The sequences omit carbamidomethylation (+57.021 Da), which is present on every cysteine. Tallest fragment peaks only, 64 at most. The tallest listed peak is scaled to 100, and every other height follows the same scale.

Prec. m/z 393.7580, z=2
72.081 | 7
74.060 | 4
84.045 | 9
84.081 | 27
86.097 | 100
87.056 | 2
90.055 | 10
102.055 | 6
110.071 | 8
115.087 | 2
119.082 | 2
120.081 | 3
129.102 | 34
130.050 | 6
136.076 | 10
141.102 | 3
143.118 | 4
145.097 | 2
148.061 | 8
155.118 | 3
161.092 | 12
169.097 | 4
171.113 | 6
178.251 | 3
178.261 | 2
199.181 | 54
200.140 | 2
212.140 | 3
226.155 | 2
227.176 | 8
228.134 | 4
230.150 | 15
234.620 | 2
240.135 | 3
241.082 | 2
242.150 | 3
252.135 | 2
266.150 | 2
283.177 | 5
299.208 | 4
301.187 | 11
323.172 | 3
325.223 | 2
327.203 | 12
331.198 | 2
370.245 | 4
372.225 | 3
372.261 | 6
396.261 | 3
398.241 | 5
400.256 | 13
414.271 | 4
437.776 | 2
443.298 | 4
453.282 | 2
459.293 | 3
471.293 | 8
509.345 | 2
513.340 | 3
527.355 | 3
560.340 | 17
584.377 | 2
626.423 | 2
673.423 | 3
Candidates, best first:
1. LITKAVAA | 99%
Modifications: none
Formula: C36H67N9O10
Calculated mass: 785.5011 Da
Precursor mass error: +0.5 ppm
Bond coverage: 7 of 7
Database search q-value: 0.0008
Observed mass: 785.501 Da
Peptide ends: one end was not made by the enzyme
Peaks accounted for:
  90.055 y1
  161.092 y2
  331.198 y4
  459.293 y5
  230.150 y5^2
  560.340 y6
  673.423 y7
  227.176 b2
  527.355 b5
  626.423 b6
  242.150 y3-18
  509.345 b5-18
  199.181 a2
  143.118 int. AV-28
  171.113 int. AV
  200.140 int. KA
  283.177 int. TKA-18
  299.208 int. KAV
  301.187 int. TKA
  370.245 int. KAVA
  400.256 int. TKAV
  414.271 int. ITKA
  72.081 imm(V)
  74.060 imm(T)
  84.081 imm(K-17)
  86.097 imm(L/I)

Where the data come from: Taxonomy: Homo sapiens. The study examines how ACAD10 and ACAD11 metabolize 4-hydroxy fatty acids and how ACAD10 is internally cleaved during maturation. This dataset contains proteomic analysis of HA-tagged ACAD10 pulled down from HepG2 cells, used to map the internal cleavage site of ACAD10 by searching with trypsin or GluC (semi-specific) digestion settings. Experimental condition: material: cell lysate affinity pull-down; extract: anti-HA pull-down. Digestion protease: Glu-C. Acquisition details: instrument Orbitrap Fusion Lumos, fragmentation HCD.